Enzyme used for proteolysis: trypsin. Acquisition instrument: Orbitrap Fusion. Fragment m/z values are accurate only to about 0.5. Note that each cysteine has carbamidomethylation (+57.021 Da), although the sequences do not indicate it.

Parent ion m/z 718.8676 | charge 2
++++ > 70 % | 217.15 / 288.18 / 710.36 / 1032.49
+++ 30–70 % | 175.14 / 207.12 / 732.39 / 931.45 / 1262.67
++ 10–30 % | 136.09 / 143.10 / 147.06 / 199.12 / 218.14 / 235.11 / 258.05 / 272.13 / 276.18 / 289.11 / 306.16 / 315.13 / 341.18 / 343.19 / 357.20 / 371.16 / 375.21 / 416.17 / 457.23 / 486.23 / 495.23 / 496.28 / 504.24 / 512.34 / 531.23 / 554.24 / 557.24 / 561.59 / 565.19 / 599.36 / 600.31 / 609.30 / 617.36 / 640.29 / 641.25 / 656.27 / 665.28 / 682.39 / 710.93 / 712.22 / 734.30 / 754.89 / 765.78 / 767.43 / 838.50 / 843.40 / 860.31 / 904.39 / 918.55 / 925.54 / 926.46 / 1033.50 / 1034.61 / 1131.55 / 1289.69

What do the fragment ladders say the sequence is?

A neutral mass of 1435.721 Da follows from the precursor at m/z 718.8676 with charge 2+.

y ions, from the C-terminus, starting at water plus a proton (19.018):
y1 147.06: +128.04 = K/Q
y2 276.18: +129.12 = E
y3 375.21: +99.03 = V
y4 504.24: +129.03 = E
y5 617.36: +113.12 = L/I
y6 732.39: +115.03 = D
y7 860.31: +127.92 = K/Q
y8 931.45: +71.14 = A
y9 1032.49: +101.04 = T
y10 1131.55: +99.06 = V
y12 1289.69: +158.14 = possibly A + S, or G + T (order not shown)
The whole peptide (MH+) lies 147.04 above the last y ion, matching F

b ions: N-terminus first, starting mass one proton (1.007):
b2 235.11: +234.10 = possibly A + Y, or F + S, or H + P, or M(+15.99) + S (order not shown)
b3 306.16: +71.05 = A

b 235.11 plus y 1289.69 differs from the neutral mass plus two protons by 87.06 = S

Record: peptide FSAVTAQDIEVEK, matched; mass 1435.719 Da, calculated. The masses do not tell L from I or K from Q, so that choice is not read from the ladders.

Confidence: very high
Ions assigned:
- y1, 147.06
- a2, 207.12
- b2-H2O, 217.15
- b2, 235.11
- y2, 276.18
- b3-H2O, 288.18
- b3, 306.16
- y3-H2O, 357.20
- y3, 375.21
- y4-H2O, 486.23
- y4, 504.24
- y5-H2O, 599.36
- y5, 617.36
- y6, 732.39
- y7-NH3, 843.40
- y7, 860.31
- y8, 931.45
- y9, 1032.49
- y9+i, 1033.50
- y10, 1131.55
- y12, 1289.69